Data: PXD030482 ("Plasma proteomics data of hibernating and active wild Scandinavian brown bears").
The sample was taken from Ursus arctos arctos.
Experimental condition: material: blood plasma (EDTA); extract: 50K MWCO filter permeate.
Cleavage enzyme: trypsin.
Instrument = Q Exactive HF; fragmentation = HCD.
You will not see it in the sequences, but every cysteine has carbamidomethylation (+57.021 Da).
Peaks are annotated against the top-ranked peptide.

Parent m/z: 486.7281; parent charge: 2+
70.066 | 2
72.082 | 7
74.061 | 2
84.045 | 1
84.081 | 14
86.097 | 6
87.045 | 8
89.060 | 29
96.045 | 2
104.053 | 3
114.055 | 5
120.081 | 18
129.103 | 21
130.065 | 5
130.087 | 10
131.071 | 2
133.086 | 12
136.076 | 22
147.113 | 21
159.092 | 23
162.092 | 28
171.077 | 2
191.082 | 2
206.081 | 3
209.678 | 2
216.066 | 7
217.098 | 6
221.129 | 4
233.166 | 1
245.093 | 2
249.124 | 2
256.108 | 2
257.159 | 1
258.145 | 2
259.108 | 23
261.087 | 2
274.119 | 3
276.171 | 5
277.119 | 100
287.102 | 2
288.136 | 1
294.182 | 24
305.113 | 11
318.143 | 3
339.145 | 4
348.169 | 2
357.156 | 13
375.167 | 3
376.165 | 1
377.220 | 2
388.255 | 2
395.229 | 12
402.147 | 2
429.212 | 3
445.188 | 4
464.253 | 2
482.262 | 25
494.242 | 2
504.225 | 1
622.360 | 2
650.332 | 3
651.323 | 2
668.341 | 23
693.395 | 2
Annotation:
ion	m/z
imm T	74.06
imm K-NH3	84.08
a(1)	114.06
imm F	120.08
y(1)-H2O	129.10
y(1)-NH3	130.09
imm Y	136.08
y(1)	147.11
imm W	159.09
internal TF-CO	221.13
internal TF	249.12
internal WS-H2O	256.11
internal WS	274.12
y(2)-H2O	276.17
a(2)	277.12
b(2)-H2O	287.10
y(2)	294.18
b(2)	305.11
internal WST-H2O	357.16
internal WST	375.17
y(3)-H2O	377.22
y(3)	395.23
y(4)-H2O	464.25
y(4)	482.26
y(5)-H2O	650.33
y(5)	668.34
Matches:
- [+26.0157]-DYWSTFK - highly likely
Mods: an acetaldehyde adduct on the N-terminus | Theoretical neutral mass: 971.4389 Da | Precursor error: +2.8 ppm | Precursor neutral mass: 971.442 Da | Stretches of unproven order: D1-Y2